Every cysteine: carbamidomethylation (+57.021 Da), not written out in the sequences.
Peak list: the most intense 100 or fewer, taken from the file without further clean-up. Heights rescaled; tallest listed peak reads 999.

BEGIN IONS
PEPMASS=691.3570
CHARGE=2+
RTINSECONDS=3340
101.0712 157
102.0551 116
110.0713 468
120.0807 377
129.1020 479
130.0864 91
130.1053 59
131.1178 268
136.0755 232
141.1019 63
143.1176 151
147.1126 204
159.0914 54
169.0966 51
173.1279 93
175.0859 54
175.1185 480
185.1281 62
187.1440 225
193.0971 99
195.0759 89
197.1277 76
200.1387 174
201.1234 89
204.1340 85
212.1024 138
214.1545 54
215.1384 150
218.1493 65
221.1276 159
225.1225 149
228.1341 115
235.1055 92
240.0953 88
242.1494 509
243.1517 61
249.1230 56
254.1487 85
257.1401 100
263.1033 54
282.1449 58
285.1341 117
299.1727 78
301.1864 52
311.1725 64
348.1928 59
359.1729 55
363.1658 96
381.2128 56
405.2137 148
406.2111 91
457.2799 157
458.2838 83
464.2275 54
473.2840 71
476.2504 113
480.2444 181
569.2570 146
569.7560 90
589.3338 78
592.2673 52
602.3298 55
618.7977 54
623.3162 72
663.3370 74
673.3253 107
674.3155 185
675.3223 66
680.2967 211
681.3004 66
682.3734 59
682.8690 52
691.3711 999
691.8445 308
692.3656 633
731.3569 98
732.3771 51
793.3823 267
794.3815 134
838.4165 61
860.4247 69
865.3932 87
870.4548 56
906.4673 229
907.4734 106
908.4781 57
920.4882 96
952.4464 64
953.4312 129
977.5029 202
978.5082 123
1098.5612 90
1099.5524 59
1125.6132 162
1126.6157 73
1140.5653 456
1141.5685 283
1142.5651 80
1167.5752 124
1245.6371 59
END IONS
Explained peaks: y1 +R = 175.12, y3 +AW(diox) = 464.23, y5 +SE = 680.30, y6 +I = 793.38, y7 +I = 906.47, y8 +A = 977.50, y9 +Y = 1140.57, b2 +LQ = 242.15, b3 +Y = 405.21, b4 +A = 476.25, b5 +I = 589.33, b2-17 = 225.12, a2 = 214.15, YAI internal = 348.19, QYA internal = 363.17, immonium Q = 101.07, immonium E = 102.06, immonium Y = 136.08, immonium W = 159.09, b2 M+1 = 243.15, y5 M+1 = 681.30, y6 M+1 = 794.38, y7 M+1 = 907.47, y7 M+2 = 908.48, y8 M+1 = 978.51, y9 M+1 = 1141.57, y9 M+2 = 1142.57
Assignment: LQYAIISEAW(diox)R, probability 85%
PTMs: dioxidation on W10
Formula: C63H96N16O19
Precursor error: -3.1 ppm
Intensity explained: 32%
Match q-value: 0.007
Protein: Lambda-crystallin homolog (CRYL1, Q9Y2S2)
Location: 198-208
Species: Homo sapiens
Order not shown by the fragments: L1-Q2, S7-E8, A9-W10

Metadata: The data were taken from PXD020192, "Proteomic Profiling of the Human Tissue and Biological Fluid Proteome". The analysed material came from Homo sapiens. Experimental condition: material: medulla oblongata; clinical group: normal. The proteins were cleaved with trypsin. Acquired on Q Exactive HF with HCD.